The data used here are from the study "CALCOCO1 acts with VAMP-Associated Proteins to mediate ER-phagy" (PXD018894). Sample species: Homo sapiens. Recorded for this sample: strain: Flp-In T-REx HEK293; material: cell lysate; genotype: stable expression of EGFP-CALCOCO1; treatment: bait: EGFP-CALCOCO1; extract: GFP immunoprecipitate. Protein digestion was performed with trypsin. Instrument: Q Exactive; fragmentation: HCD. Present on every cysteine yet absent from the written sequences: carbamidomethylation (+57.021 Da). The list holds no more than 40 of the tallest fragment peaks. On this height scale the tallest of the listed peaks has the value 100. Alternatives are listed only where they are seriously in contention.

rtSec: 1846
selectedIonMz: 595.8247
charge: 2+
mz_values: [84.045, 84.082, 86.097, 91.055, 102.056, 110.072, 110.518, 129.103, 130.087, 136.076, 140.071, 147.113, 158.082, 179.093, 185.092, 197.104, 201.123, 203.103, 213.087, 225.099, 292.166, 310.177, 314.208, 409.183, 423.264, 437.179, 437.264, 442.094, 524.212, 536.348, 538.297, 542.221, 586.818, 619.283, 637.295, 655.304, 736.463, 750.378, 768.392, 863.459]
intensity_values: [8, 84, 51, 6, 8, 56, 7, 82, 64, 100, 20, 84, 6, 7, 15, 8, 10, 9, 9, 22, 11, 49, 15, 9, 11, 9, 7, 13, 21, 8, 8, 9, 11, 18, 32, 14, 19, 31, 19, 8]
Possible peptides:
1. ETSHSLLLYK (very high, 99%)
Modified residues: none; Formula: C54H87N13O17; Precursor error: +0.5 ppm; Backbone bonds with an ion: 7 of 9; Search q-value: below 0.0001; Precursor neutral mass: 1189.635 Da; Order not fixed by the main ion series: E1-S3
Peak annotations: 84.045 -> imm E-H2O, 84.082 -> imm K-NH3, 86.097 -> imm L/I, 102.056 -> a1, 110.072 -> imm H, 129.103 -> y1-H2O, 130.087 -> y1-NH3, 136.076 -> imm Y, 147.113 -> y1, 197.104 -> int(SH-CO), 201.123 -> int(SL), 203.103 -> a2, 213.087 -> b2-H2O, 225.099 -> int(SH), 292.166 -> y2-H2O, 310.177 -> y2, 314.208 -> int(SLL), 423.264 -> y3, 437.179 -> b4-H2O, 437.264 -> y7++, 524.212 -> b5-H2O, 536.348 -> y4, 542.221 -> b5, 586.818 -> parent-H2O++, 637.295 -> b6-H2O, 655.304 -> b6, 736.463 -> y6, 750.378 -> b7-H2O, 768.392 -> b7, 863.459 -> b8-H2O